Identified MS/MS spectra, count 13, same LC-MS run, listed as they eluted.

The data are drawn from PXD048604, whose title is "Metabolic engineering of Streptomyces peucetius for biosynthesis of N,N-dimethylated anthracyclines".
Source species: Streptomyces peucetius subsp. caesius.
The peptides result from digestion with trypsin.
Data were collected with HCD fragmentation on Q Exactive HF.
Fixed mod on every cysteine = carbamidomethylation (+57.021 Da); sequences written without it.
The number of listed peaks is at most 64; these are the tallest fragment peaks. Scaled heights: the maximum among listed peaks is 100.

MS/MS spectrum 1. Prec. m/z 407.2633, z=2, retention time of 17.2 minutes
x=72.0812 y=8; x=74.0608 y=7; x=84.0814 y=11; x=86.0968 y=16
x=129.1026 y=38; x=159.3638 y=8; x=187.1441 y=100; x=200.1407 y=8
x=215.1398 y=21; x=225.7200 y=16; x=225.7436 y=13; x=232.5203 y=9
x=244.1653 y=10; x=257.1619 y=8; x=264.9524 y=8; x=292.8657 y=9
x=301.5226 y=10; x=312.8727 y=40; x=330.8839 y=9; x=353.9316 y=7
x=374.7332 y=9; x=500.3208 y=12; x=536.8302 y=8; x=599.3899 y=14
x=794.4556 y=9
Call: TIVGAKPK
P(correct): 0.90
Lower-ranked matches: none found
Fragment annotation:
mz,ion
187.1441,a2
129.1026,y1-H2O
215.1398,b2
86.0968,imm L/I
599.3899,y6
500.3208,y5
84.0814,imm K-NH3
244.1653,y2
72.0812,imm V
200.1407,int. AK
257.1619,int. GAK
74.0608,a1

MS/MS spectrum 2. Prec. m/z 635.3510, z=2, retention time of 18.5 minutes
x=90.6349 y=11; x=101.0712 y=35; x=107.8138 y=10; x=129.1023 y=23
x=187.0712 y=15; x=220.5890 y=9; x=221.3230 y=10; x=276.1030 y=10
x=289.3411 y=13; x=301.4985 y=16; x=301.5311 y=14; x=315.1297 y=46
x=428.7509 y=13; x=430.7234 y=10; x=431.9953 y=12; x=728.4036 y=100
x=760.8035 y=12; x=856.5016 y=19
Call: ADQVKPVTANAR
P(correct): 0.90
Lower-ranked matches: none found
Fragment annotation:
mz,ion
728.4036,y7
315.1297,b3
101.0712,imm Q
856.5016,y8
187.0712,b2
428.7509,y8++

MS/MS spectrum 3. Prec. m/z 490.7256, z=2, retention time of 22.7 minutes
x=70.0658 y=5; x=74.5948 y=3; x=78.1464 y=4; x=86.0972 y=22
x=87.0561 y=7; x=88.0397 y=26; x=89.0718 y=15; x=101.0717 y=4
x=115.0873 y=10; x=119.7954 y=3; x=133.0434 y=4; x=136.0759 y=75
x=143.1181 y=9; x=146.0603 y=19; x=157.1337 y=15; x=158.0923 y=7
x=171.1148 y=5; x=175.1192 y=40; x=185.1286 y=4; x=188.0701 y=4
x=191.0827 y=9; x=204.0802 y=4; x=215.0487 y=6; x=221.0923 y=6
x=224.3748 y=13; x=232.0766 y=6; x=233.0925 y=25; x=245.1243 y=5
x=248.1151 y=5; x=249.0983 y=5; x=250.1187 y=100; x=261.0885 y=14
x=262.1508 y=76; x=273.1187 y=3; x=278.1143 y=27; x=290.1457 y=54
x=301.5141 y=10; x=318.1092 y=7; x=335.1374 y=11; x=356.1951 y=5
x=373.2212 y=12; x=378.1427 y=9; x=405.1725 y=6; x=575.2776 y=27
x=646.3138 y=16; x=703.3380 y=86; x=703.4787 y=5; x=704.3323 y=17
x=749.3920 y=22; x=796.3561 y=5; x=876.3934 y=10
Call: NYGAGIDDR
P(correct): 0.99
Lower-ranked matches: none found
Fragment annotation:
mz,ion
250.1187,a2
703.3380,y7
136.0759,imm Y
290.1457,y2
175.1192,y1
575.2776,y5
278.1143,b2
88.0397,imm D
86.0972,imm L/I
646.3138,y6
261.0885,b2-NH3
335.1374,b3
143.1181,int. GI-CO
158.0923,y1-NH3
318.1092,b3-NH3
87.0561,a1
221.0923,int. YG
405.1725,y3
171.1148,int. GI
273.1187,y2-NH3

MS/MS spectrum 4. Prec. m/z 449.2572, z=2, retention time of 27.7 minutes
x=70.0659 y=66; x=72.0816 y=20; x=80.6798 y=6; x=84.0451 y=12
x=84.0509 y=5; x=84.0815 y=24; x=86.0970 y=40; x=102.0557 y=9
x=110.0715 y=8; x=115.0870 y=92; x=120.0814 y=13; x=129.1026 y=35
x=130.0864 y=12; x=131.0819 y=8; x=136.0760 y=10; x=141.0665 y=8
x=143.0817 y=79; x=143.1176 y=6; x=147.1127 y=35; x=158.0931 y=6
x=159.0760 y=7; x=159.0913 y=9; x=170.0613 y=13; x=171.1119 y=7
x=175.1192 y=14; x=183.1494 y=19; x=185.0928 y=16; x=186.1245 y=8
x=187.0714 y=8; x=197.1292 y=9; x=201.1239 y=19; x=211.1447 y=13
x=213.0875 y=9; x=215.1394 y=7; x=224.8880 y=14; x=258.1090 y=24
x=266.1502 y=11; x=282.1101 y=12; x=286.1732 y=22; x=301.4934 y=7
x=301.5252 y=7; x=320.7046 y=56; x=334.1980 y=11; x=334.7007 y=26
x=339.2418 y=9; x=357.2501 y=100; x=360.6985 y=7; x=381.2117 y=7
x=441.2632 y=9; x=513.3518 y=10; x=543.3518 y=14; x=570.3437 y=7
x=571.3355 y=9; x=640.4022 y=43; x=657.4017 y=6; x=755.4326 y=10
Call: AADPSVPLK
P(correct): 0.99
Lower-ranked matches: none found
Fragment annotation:
mz,ion
357.2501,y3
115.0870,a2
143.0817,b2
70.0659,imm P
320.7046,y6++
640.4022,y6
86.0970,imm L/I
147.1127,y1
129.1026,y1-H2O
84.0815,imm K-NH3
258.1090,b3
72.0816,imm V
183.1494,int. PL-CO
185.0928,int. PS
543.3518,y5
211.1447,int. PL
130.0864,y1-NH3
755.4326,y7
197.1292,int. VP
213.0875,int. DP
339.2418,y3-H2O
187.0714,int. AD
381.2117,int. PSVP
159.0760,int. AD-CO

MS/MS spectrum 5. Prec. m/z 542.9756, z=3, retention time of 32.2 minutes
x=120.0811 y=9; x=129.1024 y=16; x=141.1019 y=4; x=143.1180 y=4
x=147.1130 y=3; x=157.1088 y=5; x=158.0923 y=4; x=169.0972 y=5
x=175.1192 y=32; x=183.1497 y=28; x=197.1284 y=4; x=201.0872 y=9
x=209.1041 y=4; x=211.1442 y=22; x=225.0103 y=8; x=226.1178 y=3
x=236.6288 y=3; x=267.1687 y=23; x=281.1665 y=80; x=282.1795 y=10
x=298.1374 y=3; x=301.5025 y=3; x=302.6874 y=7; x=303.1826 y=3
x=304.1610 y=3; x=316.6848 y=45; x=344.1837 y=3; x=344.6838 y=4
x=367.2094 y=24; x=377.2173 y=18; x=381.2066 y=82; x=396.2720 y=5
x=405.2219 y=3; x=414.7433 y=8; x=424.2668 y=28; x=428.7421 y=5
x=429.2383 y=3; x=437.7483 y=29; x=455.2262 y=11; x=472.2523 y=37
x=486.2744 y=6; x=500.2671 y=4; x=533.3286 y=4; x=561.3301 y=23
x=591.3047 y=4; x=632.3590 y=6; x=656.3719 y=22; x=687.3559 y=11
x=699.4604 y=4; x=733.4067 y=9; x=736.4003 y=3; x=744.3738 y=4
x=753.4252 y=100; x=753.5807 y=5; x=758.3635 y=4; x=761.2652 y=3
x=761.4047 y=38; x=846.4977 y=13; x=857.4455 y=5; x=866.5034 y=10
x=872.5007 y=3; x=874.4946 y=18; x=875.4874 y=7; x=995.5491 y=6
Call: RPVAHAELPLAPAER
P(correct): 0.99
Lower-ranked matches: none found
Fragment annotation:
mz,ion
753.4252,y7
381.2066,b7++
281.1665,b5++
316.6848,b6++
761.4047,b7
472.2523,y4
175.1192,y1
437.7483,b8++
183.1497,int. LP-CO
424.2668,b4
561.3301,b5
656.3719,y6
211.1442,int. LP
874.4946,b8
377.2173,y7++
846.4977,a8
455.2262,y4-NH3
282.1795,int. PLA
866.5034,y8
201.0872,int. AE
733.4067,a7
632.3590,b6
995.5491,y9
486.2744,b9++
169.0972,int. AP
428.7421,b8-H2O++
157.1088,y1-H2O
396.2720,a4
158.0923,y1-NH3
744.3738,b7-NH3
141.1019,int. AP-CO
209.1041,int. AH
197.1284,int. PV
533.3286,a5
304.1610,y2
236.6288,y4++
429.2383,b8-NH3++
405.2219,int. PVAH
298.1374,int. PAE
736.4003,y7-NH3

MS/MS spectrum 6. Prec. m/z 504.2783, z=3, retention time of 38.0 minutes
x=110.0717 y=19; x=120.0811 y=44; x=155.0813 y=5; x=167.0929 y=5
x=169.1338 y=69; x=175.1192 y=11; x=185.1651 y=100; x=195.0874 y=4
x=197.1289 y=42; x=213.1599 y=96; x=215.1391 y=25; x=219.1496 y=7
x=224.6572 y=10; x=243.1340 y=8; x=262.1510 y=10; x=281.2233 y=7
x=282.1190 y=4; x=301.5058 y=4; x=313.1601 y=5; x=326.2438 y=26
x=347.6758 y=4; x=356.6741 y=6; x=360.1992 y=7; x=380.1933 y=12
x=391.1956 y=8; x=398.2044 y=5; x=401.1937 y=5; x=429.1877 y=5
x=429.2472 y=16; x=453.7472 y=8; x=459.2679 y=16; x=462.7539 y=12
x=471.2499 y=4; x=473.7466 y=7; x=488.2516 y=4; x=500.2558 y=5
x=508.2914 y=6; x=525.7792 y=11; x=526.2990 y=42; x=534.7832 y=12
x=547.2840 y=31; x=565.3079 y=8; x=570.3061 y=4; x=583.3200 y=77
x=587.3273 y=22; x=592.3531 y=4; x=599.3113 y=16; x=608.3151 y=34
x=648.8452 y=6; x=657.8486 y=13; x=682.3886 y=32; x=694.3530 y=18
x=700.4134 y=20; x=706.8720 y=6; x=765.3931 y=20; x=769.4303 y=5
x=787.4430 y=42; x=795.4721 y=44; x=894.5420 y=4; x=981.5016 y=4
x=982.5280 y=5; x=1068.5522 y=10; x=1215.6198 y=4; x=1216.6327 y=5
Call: VPVFSGHSLQVNAR
P(correct): 0.99
Lower-ranked matches: none found
Fragment annotation:
mz,ion
169.1338,a2
120.0811,imm F
787.4430,y7
197.1289,b2
608.3151,y11++
587.3273,b6
700.4134,y6
110.0717,imm H
599.3113,y11-H2O++
459.2679,y4
657.8486,y12++
534.7832,y10++
462.7539,b9++
175.1192,y1
525.7792,y10-H2O++
1068.5522,y10
453.7472,b9-H2O++
391.1956,int. VFSG
360.1992,y3
648.8452,y12-H2O++
429.1877,int. FSGH
769.4303,y7-H2O
1216.6327,y11 iso1
1215.6198,y11
570.3061,y5-NH3
471.2499,y13+++
488.2516,int. PVFSG
282.1190,int. SGH
Likely co-fragmented peptide: IVLVGPPGAGK (2+), giving b2 213.1599, b3 326.2438, y5 429.2472, y6 526.2990, y7 583.3200, y8 682.3886, y9 795.4721, y10 894.5420

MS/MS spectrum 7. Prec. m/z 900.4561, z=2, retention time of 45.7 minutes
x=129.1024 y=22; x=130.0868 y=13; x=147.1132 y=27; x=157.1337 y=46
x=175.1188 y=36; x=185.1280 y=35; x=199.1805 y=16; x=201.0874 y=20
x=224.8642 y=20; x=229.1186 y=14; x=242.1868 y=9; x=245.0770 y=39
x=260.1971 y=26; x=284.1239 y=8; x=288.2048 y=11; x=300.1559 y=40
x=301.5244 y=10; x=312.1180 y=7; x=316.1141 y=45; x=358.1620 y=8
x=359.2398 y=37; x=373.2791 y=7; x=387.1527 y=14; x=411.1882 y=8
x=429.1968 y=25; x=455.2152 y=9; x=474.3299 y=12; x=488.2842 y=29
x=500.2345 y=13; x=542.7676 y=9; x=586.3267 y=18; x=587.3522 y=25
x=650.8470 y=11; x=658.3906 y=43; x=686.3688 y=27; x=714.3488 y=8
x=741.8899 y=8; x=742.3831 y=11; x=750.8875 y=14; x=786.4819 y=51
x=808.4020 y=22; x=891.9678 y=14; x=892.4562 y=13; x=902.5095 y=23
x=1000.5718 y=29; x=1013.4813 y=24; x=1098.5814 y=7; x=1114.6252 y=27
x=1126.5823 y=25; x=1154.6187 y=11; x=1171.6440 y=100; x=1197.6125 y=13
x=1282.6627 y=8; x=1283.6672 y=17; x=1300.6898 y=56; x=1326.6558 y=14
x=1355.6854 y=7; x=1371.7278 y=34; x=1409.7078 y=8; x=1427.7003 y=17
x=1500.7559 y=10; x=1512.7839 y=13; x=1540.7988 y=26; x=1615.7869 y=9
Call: ALDEAEGNVDKAVEALR
P(correct): 0.90
Lower-ranked matches: none found
Fragment annotation:
mz,ion
1171.6440,y11
1300.6898,y12
786.4819,y7
157.1337,a2
316.1141,int. DEA
658.3906,y6
300.1559,b3
245.0770,int. DE
359.2398,y3
175.1188,y1
185.1280,b2
1371.7278,y13
1000.5718,y9
488.2842,y4
686.3688,y13++
1114.6252,y10
429.1968,b4
587.3522,y5
808.4020,y15++
201.0874,int. EA
586.3267,y11++
1283.6672,y12-NH3
387.1527,int. EAEG
229.1186,int. LD
750.8875,y14++
500.2345,b5
650.8470,y12++
1154.6187,y11-NH3
288.2048,y2
742.3831,y14-NH3++
1500.7559,y14
1615.7869,y15
741.8899,y14-H2O++
358.1620,int. LDE
411.1882,b4-H2O
1282.6627,y12-H2O
Likely co-fragmented peptide: IIEDREQEIAETIIK (2+), giving y1 147.1132, y2 260.1971, y3 373.2791, y4 474.3299, b9 1126.5823, b10 1197.6125, b11 1326.6558, b12 1427.7003

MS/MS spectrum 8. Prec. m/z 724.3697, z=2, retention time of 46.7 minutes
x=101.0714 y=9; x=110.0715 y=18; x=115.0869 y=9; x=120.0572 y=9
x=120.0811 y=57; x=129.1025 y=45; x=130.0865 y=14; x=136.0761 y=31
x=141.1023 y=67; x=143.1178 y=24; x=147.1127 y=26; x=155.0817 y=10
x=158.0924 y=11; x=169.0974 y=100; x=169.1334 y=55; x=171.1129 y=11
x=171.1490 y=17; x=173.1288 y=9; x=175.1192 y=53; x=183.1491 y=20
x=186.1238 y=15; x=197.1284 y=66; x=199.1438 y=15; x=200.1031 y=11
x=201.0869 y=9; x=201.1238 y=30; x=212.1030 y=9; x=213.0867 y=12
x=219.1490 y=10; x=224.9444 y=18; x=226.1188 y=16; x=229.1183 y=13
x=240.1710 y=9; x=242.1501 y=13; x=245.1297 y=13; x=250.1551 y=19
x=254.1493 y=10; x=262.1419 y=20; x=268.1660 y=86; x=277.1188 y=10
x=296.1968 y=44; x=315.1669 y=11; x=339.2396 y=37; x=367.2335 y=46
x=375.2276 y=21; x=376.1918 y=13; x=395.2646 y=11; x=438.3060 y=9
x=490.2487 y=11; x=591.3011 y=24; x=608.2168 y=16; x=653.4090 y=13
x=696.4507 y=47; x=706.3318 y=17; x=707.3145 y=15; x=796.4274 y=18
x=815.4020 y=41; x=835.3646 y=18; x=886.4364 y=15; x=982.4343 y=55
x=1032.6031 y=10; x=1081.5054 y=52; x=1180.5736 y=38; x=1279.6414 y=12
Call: APVVVFEDTDIDK
P(correct): 0.99
Lower-ranked matches: none found
Fragment annotation:
mz,ion
169.0974,b2
268.1660,b3
141.1023,a2
197.1284,int. PV
120.0811,imm F
169.1334,int. PV-CO
982.4343,y8
1081.5054,y9
367.2335,b4
129.1025,y1-H2O
296.1968,int. PVV
1180.5736,y10
339.2396,a4
201.1238,int. DI-CO
147.1127,y1
591.3011,y5
375.2276,y3
262.1419,y2
250.1551,b3-H2O
835.3646,y7
171.1490,int. VV-CO
706.3318,y6
199.1438,int. VV
130.0865,y1-NH3
229.1183,int. DI
1279.6414,y11
395.2646,int. PVVV
490.2487,y4
277.1188,int. FE
240.1710,a3

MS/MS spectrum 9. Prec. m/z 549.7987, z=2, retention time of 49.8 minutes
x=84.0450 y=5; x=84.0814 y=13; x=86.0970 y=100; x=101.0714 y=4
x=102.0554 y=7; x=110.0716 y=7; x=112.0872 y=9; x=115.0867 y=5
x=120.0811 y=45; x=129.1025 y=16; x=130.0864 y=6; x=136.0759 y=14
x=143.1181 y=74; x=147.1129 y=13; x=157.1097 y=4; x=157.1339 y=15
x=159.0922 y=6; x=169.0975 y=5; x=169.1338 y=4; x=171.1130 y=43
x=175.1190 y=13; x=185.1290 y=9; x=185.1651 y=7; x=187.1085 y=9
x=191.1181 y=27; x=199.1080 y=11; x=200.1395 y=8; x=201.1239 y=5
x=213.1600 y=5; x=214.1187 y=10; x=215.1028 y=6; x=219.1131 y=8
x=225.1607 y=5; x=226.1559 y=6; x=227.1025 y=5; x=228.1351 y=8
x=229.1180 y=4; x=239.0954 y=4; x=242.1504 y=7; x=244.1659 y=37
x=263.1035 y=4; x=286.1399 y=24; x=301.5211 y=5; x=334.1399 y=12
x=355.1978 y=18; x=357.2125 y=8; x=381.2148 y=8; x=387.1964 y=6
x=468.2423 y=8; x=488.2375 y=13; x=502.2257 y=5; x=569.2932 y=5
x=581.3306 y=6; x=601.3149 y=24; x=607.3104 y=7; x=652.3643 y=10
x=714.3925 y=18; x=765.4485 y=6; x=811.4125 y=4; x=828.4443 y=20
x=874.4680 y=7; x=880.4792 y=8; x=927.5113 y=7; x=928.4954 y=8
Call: AFDLALSYAK
P(correct): 0.99
Lower-ranked matches: none found
Fragment annotation:
mz,ion
86.0970,imm L/I
120.0811,imm F
191.1181,a2
129.1025,y1-H2O
136.0759,imm Y
147.1129,y1
84.0814,imm K-NH3
334.1399,b3
652.3643,y6
381.2148,y3
219.1131,b2
200.1395,y2-H2O
880.4792,y8
468.2423,y4
130.0864,y1-NH3
765.4485,y7
581.3306,y5
201.1239,y2-NH3

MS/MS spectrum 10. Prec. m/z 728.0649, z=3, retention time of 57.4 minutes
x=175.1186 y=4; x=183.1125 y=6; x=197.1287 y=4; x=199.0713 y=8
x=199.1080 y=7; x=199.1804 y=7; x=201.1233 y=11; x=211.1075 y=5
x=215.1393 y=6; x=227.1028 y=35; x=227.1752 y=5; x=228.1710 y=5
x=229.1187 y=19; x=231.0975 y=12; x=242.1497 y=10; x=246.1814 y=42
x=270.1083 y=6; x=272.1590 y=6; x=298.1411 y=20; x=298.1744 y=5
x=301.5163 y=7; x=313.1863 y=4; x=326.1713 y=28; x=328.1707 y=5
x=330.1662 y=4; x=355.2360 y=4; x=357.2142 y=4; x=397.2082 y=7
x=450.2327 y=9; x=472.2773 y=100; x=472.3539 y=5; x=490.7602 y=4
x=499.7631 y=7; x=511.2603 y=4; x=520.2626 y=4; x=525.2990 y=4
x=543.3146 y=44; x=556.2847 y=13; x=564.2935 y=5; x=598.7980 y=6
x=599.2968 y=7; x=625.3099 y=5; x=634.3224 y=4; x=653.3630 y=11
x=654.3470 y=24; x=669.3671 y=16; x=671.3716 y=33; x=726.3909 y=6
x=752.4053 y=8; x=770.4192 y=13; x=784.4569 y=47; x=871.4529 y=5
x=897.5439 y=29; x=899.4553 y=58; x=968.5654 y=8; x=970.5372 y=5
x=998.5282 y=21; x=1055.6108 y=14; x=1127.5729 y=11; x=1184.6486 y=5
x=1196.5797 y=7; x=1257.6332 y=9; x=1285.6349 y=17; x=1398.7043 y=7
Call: GNRVELTEVESALLQAPEVK
P(correct): 0.99
Lower-ranked matches: none found
Fragment annotation:
mz,ion
472.2773,y4
899.4553,b8
784.4569,y7
543.3146,y5
246.1814,y2
227.1028,int. PE
671.3716,y6
897.5439,y8
326.1713,int. PEV
654.3470,y6-NH3
998.5282,b9
298.1411,int. APE
229.1187,int. VE
1285.6349,b12
669.3671,b6
1055.6108,y10
556.2847,b5
770.4192,b7
231.0975,int. TE
1127.5729,b10
653.3630,y6-H2O
201.1233,int. VE-CO
242.1497,int. LQ
450.2327,b8++
968.5654,y9
752.4053,b7-H2O
499.7631,b9++
199.1804,int. LL-CO
599.2968,b11-NH3++
397.2082,int. APEV
1196.5797,b11-H2O
199.1080,int. PE-CO
1398.7043,b13
215.1393,int. LT
598.7980,b11-H2O++
272.1590,y5++
564.2935,b10++
970.5372,a9
211.1075,int. VE-H2O
228.1710,y2-H2O
328.1707,b3
1184.6486,y11
227.1752,int. LL
355.2360,int. LLQ
313.1863,int. LQA
634.3224,b12-H2O++
197.1287,int. LT-H2O
357.2142,y3-H2O
490.7602,b9-H2O++
330.1662,int. TEV
525.2990,y5-H2O

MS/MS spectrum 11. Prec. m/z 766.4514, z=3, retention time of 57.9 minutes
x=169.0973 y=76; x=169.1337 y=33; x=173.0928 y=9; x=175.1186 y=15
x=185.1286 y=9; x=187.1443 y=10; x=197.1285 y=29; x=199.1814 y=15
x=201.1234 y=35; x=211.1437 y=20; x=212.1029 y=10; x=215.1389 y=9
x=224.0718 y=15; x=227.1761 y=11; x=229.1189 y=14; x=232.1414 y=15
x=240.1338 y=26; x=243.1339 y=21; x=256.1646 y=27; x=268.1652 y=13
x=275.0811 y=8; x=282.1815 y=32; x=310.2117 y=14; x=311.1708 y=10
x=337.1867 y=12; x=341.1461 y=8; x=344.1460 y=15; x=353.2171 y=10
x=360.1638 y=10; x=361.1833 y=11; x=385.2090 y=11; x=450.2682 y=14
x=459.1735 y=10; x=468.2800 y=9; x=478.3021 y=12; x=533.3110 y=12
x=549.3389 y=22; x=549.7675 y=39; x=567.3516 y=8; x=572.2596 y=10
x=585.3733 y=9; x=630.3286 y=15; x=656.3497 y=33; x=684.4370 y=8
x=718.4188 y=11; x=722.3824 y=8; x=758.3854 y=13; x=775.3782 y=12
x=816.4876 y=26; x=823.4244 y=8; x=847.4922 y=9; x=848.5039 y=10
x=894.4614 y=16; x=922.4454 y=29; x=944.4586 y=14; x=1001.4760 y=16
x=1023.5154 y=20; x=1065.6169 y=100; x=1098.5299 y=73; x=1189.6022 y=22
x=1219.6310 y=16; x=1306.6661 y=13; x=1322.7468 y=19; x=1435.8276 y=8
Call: AALEPALPVIGTVPAIKPAAAGGGR
P(correct): 0.90
Lower-ranked matches: none found
Fragment annotation:
mz,ion
1065.6169,y12
656.3497,y8
282.1815,int. PAL
256.1646,b3
816.4876,y18++
240.1338,int. PAA
1322.7468,y15
232.1414,y2
175.1186,y1
310.2117,int. LPV
268.1652,int. VPA
533.3110,y12++
478.3021,int. PALPV
385.2090,b4
718.4188,y16++
311.1708,int. PAAA
468.2800,int. PVIGT
567.3516,int. PVIGTV
1435.8276,y16

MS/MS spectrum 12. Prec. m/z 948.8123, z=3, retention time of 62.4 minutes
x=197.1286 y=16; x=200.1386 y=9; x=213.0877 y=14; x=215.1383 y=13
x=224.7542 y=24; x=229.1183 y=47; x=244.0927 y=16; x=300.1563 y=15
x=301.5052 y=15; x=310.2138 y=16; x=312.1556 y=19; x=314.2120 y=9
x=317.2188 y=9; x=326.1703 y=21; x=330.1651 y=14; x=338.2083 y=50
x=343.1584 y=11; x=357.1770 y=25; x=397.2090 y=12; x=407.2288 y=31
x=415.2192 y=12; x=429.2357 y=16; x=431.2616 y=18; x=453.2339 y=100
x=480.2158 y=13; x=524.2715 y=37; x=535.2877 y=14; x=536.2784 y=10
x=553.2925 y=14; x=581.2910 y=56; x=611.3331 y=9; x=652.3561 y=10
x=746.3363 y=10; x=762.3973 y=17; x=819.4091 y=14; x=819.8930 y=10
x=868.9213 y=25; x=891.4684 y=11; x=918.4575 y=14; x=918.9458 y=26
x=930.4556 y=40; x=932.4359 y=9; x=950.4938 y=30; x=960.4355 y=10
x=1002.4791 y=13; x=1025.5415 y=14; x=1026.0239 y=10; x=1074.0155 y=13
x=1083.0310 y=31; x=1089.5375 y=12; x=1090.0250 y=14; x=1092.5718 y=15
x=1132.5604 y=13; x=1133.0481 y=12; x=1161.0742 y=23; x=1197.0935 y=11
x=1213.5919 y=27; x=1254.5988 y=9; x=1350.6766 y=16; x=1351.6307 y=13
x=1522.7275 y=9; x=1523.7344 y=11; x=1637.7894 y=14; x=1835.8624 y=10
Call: (pyro)-QLLDAGVDTLVVDTAHGHQESMINAVK
P(correct): 0.99
Lower-ranked matches: none found
Fragment annotation:
mz,ion
453.2339,b4
581.2910,b6
338.2083,b3
229.1183,int. LD
524.2715,b5
1083.0310,y20++
1213.5919,y11
357.1770,int. LDAG
868.9213,y16++
1161.0742,y22++
312.1556,int. DTL-H2O
431.2616,y4
1350.6766,y12
244.0927,int. DAG
429.2357,int. VDTL
310.2138,a3
197.1286,a2
300.1563,int. LDA
1637.7894,y15
918.4575,y17++
330.1651,int. DTL
1025.5415,y19++
1132.5604,y21++
1074.0155,y20-H2O++
215.1383,int. TL
1002.4791,y9-NH3
415.2192,int. VVDT
343.1584,int. DAGV
1523.7344,y14 iso1
891.4684,y8
317.2188,y3
1522.7275,y14

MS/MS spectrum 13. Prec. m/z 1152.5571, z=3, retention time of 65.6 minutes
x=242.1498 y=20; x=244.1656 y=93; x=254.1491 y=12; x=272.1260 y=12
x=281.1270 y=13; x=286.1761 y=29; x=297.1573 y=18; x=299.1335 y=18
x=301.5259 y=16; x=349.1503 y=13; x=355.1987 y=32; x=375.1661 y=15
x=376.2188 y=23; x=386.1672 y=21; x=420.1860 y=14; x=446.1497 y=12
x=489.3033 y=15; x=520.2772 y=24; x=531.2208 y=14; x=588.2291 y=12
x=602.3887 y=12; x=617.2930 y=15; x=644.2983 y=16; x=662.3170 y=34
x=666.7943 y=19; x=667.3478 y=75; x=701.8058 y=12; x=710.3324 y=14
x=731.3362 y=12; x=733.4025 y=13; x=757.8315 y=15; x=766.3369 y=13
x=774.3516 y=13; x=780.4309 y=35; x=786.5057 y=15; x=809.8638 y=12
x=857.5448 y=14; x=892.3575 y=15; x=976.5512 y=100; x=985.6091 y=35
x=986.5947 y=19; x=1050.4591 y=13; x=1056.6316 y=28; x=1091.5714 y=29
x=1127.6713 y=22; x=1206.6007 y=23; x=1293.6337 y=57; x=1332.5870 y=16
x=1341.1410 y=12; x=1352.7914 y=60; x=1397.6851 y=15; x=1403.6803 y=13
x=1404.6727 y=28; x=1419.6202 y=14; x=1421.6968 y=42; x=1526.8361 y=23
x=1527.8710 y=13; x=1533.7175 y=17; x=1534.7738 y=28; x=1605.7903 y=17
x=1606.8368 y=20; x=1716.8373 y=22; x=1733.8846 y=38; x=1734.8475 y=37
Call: EAGYQLPPGYSMMQGTSMSSPQAAGAAALLLSAAK
P(correct): 0.90
Lower-ranked matches: none found
Fragment annotation:
mz,ion
1352.7914,y15
985.6091,y11
662.3170,b6
1056.6316,y12
376.2188,y4
1526.8361,y17
1127.6713,y13
297.1573,int. PQA
644.2983,b6-H2O
786.5057,y8
489.3033,y5
1397.6851,y29++
857.5448,y9
531.2208,b5-H2O
420.1860,int. AGYQ
349.1503,int. GYQ
272.1260,int. SSP
602.3887,y6